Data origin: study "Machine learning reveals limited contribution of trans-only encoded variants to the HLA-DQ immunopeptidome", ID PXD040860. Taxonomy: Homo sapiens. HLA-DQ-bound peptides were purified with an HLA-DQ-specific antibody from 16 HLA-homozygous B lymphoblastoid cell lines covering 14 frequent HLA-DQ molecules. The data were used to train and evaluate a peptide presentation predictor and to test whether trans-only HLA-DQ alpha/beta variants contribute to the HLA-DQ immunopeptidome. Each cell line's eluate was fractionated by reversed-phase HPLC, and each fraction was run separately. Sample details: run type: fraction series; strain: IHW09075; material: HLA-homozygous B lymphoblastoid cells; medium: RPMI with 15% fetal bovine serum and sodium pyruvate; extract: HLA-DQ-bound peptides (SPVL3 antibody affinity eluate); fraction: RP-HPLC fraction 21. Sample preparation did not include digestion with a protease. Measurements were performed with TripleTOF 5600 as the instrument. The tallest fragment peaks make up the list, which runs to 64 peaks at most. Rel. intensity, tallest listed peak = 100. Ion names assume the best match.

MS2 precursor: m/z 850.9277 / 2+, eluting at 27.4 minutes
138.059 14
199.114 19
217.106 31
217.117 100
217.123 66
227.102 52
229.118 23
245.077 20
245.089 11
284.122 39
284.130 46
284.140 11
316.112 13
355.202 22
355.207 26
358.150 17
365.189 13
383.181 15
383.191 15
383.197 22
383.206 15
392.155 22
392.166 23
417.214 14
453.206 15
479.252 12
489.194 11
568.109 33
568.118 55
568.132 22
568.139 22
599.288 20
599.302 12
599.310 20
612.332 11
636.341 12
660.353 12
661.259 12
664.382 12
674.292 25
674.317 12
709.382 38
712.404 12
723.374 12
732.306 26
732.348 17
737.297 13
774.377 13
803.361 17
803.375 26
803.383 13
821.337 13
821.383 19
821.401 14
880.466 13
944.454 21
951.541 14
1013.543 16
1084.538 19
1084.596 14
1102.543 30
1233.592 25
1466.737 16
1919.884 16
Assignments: 217.117 y2 +PT, 599.302 y6, 712.404 y7 +I, 880.466 y9 +PA, 951.541 y10 +A, 392.166 b3 +YLD, 821.383 b8, 1102.543 b11 +PAI, 199.114 y2-H2O, 355.202 y4-H2O, 732.306 b7-H2O, 803.361 b8-H2O, 1084.538 b11-H2O, 1466.737 b15-H2O, 284.122 PEG internal, 316.112 DEA internal, 383.191 PEGV internal
Potential peptides:
1) YLDEAASAPAIPEGVPT, highly likely, 90%
Calculated mass: 1699.8305 Da | Mass error: +6.1 ppm | Matched intensity: 30% | Bond coverage: 6 of 16 | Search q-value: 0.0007 | Source protein: Charged multivesicular body protein 5 (CHMP5, Q9NZZ3) | Protein's organism: Homo sapiens